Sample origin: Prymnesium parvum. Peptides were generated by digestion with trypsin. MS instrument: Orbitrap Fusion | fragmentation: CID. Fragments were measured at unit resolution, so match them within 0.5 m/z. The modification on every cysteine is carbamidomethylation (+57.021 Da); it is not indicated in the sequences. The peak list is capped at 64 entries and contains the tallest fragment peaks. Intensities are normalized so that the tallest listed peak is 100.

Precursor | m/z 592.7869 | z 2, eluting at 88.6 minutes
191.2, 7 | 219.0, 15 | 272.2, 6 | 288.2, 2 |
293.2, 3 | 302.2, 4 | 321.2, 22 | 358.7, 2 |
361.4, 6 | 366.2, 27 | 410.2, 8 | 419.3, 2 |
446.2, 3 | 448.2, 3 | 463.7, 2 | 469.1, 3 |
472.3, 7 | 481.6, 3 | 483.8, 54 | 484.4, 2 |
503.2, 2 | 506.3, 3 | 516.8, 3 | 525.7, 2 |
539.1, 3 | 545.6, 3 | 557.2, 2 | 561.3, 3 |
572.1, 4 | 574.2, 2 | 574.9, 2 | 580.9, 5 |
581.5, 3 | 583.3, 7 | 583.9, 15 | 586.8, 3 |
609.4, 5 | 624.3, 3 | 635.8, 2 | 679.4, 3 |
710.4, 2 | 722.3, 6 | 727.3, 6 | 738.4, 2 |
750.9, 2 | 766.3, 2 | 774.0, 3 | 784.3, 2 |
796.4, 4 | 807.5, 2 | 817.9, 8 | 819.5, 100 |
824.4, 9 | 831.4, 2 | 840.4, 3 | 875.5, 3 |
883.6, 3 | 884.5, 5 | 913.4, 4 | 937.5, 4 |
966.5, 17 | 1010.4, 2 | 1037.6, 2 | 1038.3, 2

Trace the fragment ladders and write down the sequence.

Since the precursor at m/z 592.7869 has charge 2+, its neutral mass is 1183.559 Da.

Reading the y ions from the C-terminus, with water plus a proton (19.018) as the start:
y2 272.2: +253.2 = a gap that may be P + R (this step gives no order)
y3 419.3: +147.1 = F
y4 506.3: +87.0 = S
y6 722.3: +216.0 = a gap that may be D + T, or E + S (this step gives no order)
y7 819.5: +97.2 = P
y8 966.5: +147.0 = F
y9 1037.6: +71.1 = A
Subtracting the last y ion from MH+: 147.0 = F

Starting from a proton (1.007), the b series reads from the N-terminus:
b2 219.0: +218.0 = a gap that may be A + F, or A + M(+15.99), or M + S (this step gives no order)
b3 366.2: +147.2 = F
b? 679.4: +313.2 = residues not identified by this step
b? 766.3: +86.9 = S
b? 913.4: +147.1 = F
b? 1010.4: +97.0 = P
MH+ - H2O - last b ion: 156.2 = R

Partial sequence: FAFP[gap 216.0]SFPR.

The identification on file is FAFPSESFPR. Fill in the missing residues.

216.0 = SE (calculated 216.075)
Total: 1183.566 Da calculated, 1183.559 Da from the precursor.

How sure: confident
Assignments: 191.2: a2, 219.0: b2, 272.2: y2, 366.2: b3, 410.2: y7^2, 419.3: y3, 483.8: y8^2, 506.3: y4, 583.9: p-H2O^2, 679.4: b6, 722.3: y6, 738.4: a7, 766.3: b7, 819.5: y7, 913.4: b8, 966.5: y8, 1010.4: b9, 1037.6: y9